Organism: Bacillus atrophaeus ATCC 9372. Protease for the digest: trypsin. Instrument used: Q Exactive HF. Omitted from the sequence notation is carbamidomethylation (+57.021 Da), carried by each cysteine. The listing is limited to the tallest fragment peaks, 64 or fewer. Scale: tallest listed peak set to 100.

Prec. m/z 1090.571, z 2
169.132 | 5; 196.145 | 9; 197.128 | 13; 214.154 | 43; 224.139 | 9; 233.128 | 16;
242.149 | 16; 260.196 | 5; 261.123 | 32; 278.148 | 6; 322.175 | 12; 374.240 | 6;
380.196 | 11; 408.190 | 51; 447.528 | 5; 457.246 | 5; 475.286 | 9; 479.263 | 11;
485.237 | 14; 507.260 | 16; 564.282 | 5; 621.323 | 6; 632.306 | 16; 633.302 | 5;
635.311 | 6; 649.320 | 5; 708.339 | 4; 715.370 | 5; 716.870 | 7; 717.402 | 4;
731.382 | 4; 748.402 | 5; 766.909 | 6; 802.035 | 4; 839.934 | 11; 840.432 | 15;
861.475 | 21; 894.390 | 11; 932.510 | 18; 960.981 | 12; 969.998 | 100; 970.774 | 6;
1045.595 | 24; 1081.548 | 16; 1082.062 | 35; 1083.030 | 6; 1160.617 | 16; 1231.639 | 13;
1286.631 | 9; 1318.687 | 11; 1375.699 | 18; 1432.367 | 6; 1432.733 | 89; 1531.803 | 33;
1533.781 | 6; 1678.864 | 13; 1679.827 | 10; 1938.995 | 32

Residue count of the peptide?
21 residues in total.

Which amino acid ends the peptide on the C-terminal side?
K (lysine).

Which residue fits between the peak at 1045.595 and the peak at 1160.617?
A difference of 115.022 is observed; it matches aspartate (D), residue mass 115.027.

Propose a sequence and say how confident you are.
QIPYFVGGSADLAGSNKTNIK - 99%

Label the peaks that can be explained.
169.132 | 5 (unknown); 196.145 | 9 (unknown); 197.128 | 13 (unknown); 214.154 | 43 (a2); 224.139 | 9 (b2-H2O); 233.128 | 16 (internal PY-CO);
242.149 | 16 (b2); 260.196 | 5 (y2); 261.123 | 32 (internal PY); 278.148 | 6 (unknown); 322.175 | 12 (b3-NH3); 374.240 | 6 (y3);
380.196 | 11 (unknown); 408.190 | 51 (internal PYF); 447.528 | 5 (unknown); 457.246 | 5 (unknown); 475.286 | 9 (y4); 479.263 | 11 (unknown);
485.237 | 14 (b4-NH3); 507.260 | 16 (internal PYFV); 564.282 | 5 (internal PYFVG); 621.323 | 6 (unknown); 632.306 | 16 (b5-NH3); 633.302 | 5 (unknown);
635.311 | 6 (unknown); 649.320 | 5 (unknown); 708.339 | 4 (unknown); 715.370 | 5 (unknown); 716.870 | 7 (y15++); 717.402 | 4 (unknown);
731.382 | 4 (b6-NH3); 748.402 | 5 (b6); 766.909 | 6 (unknown); 802.035 | 4 (unknown); 839.934 | 11 (y17++); 840.432 | 15 (y17++ M+1);
861.475 | 21 (y8); 894.390 | 11 (unknown); 932.510 | 18 (y9); 960.981 | 12 (b19++); 969.998 | 100 (y19++); 970.774 | 6 (unknown);
1045.595 | 24 (y10); 1081.548 | 16 (prec-H2O++); 1082.062 | 35 (prec-NH3++); 1083.030 | 6 (unknown); 1160.617 | 16 (y11); 1231.639 | 13 (unknown);
1286.631 | 9 (unknown); 1318.687 | 11 (y13); 1375.699 | 18 (y14); 1432.367 | 6 (unknown); 1432.733 | 89 (y15); 1531.803 | 33 (y16);
1533.781 | 6 (unknown); 1678.864 | 13 (y17); 1679.827 | 10 (unknown); 1938.995 | 32 (y19)